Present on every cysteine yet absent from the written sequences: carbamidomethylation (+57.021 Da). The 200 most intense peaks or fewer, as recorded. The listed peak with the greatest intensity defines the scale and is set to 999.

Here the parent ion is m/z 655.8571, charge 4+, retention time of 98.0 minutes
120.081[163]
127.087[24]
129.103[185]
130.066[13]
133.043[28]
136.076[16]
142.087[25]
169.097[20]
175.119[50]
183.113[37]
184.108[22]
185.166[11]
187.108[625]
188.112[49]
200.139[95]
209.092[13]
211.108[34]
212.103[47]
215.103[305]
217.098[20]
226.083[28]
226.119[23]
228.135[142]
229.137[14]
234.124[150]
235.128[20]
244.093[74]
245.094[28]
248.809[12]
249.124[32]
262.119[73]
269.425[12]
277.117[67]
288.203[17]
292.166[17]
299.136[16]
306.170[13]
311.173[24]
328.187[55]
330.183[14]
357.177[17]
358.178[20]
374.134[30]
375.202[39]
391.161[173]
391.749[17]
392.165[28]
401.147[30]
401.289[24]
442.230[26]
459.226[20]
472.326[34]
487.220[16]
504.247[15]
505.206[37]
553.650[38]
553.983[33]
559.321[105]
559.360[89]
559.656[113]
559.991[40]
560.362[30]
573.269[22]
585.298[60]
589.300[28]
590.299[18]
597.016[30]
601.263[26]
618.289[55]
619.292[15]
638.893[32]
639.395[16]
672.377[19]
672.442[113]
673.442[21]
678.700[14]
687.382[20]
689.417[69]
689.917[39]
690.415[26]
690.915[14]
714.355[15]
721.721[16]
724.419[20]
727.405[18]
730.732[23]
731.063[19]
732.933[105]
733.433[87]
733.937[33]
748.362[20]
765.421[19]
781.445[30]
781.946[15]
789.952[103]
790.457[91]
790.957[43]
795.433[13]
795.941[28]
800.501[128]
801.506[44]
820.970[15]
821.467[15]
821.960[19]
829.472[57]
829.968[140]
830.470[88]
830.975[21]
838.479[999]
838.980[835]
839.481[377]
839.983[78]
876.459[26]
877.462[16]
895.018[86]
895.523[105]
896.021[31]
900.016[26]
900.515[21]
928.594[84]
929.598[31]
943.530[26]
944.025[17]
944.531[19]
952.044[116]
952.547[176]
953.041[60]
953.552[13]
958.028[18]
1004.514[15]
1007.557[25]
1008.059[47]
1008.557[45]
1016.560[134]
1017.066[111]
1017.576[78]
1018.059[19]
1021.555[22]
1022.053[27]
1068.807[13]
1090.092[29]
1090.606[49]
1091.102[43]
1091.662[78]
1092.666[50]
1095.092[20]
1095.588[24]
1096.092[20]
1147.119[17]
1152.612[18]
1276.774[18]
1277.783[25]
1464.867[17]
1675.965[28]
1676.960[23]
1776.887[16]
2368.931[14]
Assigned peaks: y1 at 175.119; y2 at 288.203; y3 at 401.289; y4 at 472.326; y5 at 559.360; y6 at 672.442; y7 at 800.501; y8 at 928.594; y9 at 1091.662; y11 at 1276.774; y11^2+ at 638.893; y12^2+ at 689.417; y13 at 1464.867; y13^2+ at 732.933; y14^2+ at 789.952; y15 at 1675.965; y15^2+ at 838.479; y15^3+ at 559.321; y16^2+ at 895.018; y16^3+ at 597.016; y17^2+ at 952.044; y18^2+ at 1016.560; y19^2+ at 1090.092; y20^2+ at 1147.119; b2 at 215.103; b3 at 328.187; b4 at 442.230; b5 at 589.300; y7-18^2+ at 391.749; y13-17^2+ at 724.419; y14-17^2+ at 781.445; y15-18^2+ at 829.472; y15-17^2+ at 829.968; y17-17^2+ at 943.530; y18-18^2+ at 1007.557; y18-17^2+ at 1008.059; a2 at 187.108; internal-PN-28 at 184.108; internal-IN-28 at 200.139; internal-PN at 212.103; internal-EN-18 at 226.083; internal-IN at 228.135; internal-NF-28 at 234.124; internal-EN at 244.093; internal-FE-28 at 249.124; internal-NF at 262.119; internal-FE at 277.117; internal-KY at 292.166; internal-PNS at 299.136; internal-ENL at 357.177; internal-INF at 375.202; internal-NFE at 391.161; internal-INFE at 504.247; internal-NFEN at 505.206; internal-PNSTGK at 585.298; immonium F at 120.081; immonium Y at 136.076; a2 isotope at 188.112; internal-IN isotope at 229.137; internal-NF-28 isotope at 235.128; internal-EN isotope at 245.094; internal-NFE isotope at 392.165; y15^3+ isotope at 559.656; y15^3+ 2nd isotope at 559.991; y5 isotope at 560.362; b5 isotope at 590.299; y11^2+ isotope at 639.395; y6 isotope at 673.442; y12^2+ isotope at 689.917; y12^2+ 2nd isotope at 690.415; y12^2+ 3rd isotope at 690.915; y13^2+ isotope at 733.433; y13^2+ 2nd isotope at 733.937; y14-17^2+ isotope at 781.946; y14^2+ isotope at 790.457; y14^2+ 2nd isotope at 790.957; y7 isotope at 801.506; y15-17^2+ isotope at 830.470; y15-17^2+ 2nd isotope at 830.975; y15^2+ isotope at 838.980; y15^2+ 2nd isotope at 839.481; y15^2+ 3rd isotope at 839.983; y16^2+ isotope at 895.523; y16^2+ 2nd isotope at 896.021; y8 isotope at 929.598; y17-17^2+ isotope at 944.025; y17-17^2+ 2nd isotope at 944.531; y17^2+ isotope at 952.547; y17^2+ 2nd isotope at 953.041; y18-17^2+ isotope at 1008.557; y18^2+ isotope at 1017.066; y18^2+ 2nd isotope at 1017.576; y9 isotope at 1092.666; y11 isotope at 1277.783; y15 isotope at 1676.960
Best match: DVINFENLPNSTGKYKQISALLR, 0.99
Mods: none
Precursor mass error: -1.1 ppm
Share of listed intensity explained: 84%
Backbone bonds with an ion: 20 of 22
Source protein: Zinc finger CCHC domain-containing protein 8 homolog (LOC113491755, A0A7E5V8V2)
Protein positions: 691-713
Protein's organism: Trichoplusia ni
Measured neutral mass: 2619.399 Da
Peptide ends: one end was not made by the enzyme
Order not fixed by the main ion series: D1-V2, G13-K14

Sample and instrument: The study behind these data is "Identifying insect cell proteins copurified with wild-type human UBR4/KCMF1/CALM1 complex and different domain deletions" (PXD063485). The sample originates from Trichoplusia ni. Conditions of this sample: strain: High Five cells; material: purified recombinant human UBR4/KCMF1/CALM1 complex with copurified insect proteins; extract: HisTrap affinity and size-exclusion purification. The proteins were cleaved with Asp-N. Mass spectrometer: Orbitrap Exploris 480. Fragmentation method: HCD.